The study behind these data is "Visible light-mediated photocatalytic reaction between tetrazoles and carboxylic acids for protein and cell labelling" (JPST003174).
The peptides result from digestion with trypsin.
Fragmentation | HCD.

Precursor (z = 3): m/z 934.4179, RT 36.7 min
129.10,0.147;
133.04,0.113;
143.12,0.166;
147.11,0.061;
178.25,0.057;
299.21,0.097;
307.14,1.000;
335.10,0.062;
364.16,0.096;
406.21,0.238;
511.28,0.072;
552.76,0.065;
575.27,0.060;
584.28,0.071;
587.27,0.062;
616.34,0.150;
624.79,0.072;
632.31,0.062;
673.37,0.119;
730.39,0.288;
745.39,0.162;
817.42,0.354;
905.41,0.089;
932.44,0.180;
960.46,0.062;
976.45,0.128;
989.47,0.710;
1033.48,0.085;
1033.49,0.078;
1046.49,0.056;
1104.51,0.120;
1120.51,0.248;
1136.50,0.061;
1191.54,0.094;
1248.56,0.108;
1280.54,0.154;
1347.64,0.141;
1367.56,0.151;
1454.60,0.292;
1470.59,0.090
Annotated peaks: 147.11 y1; 307.14 y2; 406.21 y3; 616.34 y5; 673.37 y6; 730.39 y7; 817.42 y8; 932.44 y9; 989.47 y10; 1120.51 y11; 1280.54 y12; 1367.56 y13; 1454.60 y14; 299.21 b2; 632.31 b5; 745.39 b6; 905.41 b7; 976.45 b8; 1033.48 b9; 1104.51 b10; 552.76 b10++; 1191.54 b11; 1248.56 b12; 624.79 b12++; 1347.64 b13; 129.10 y1-H2O; 587.27 b11-H2O++; 143.12 a1; 335.10 int(SSC[Carbamidomethyl]); 133.04 imm(C(cam))
Call: [Carbamidomethyl]-IKDAM[Oxidation]IC[Carbamidomethyl]AGASGVSSC[Carbamidomethyl]MGDSGGPLVC[Carbamidomethyl]K (confidence 0.45); IK[Carbamidomethyl]DAM[Oxidation]IC[Carbamidomethyl]AGASGVSSC[Carbamidomethyl]MGDSGGPLVC[Carbamidomethyl]K (confidence 0.25); anything else (confidence 0.30)